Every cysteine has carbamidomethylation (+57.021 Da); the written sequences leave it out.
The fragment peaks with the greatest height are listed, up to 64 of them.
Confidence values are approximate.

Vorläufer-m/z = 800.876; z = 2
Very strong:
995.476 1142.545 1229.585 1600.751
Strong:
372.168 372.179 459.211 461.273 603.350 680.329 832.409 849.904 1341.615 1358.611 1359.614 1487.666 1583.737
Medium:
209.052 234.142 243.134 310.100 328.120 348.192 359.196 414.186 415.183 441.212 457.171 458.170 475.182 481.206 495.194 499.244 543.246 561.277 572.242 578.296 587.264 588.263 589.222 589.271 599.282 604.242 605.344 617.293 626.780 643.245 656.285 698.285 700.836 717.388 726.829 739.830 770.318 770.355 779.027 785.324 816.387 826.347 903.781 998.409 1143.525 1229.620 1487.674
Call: IEESFYDNAANLSK, probability 0.99
Mods: none
Monoisotopic mass: 1599.7417 Da
Intensity explained: 56%
Backbone bonds with an ion: 10 of 13
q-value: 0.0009
Specificity: one end was not made by the enzyme
Order not fixed by the main ion series: N11-L12, S13-K14
Peaks accounted for: 1600.751 is prec; 995.476 is y9; 1142.545 is y10; 1229.585 is y11; 1487.666 is y13; 832.409 is y8; 459.211 is b4; 372.179 is b3; 1341.615 is y12-NH3; 461.273 is y4; 603.350 is y6; 1359.614 is y12 13C; 1358.611 is y12; 243.134 is b2; 998.409 is b8; 717.388 is y7; 588.263 is b5-H2O; 359.196 is y7(2+); 234.142 is y2

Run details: In terms of species, the sample is from Flavobacterium johnsoniae. Conditions of this sample: medium: CYE medium. Peptides were generated by digestion with trypsin. The instrument was timsTOF Pro.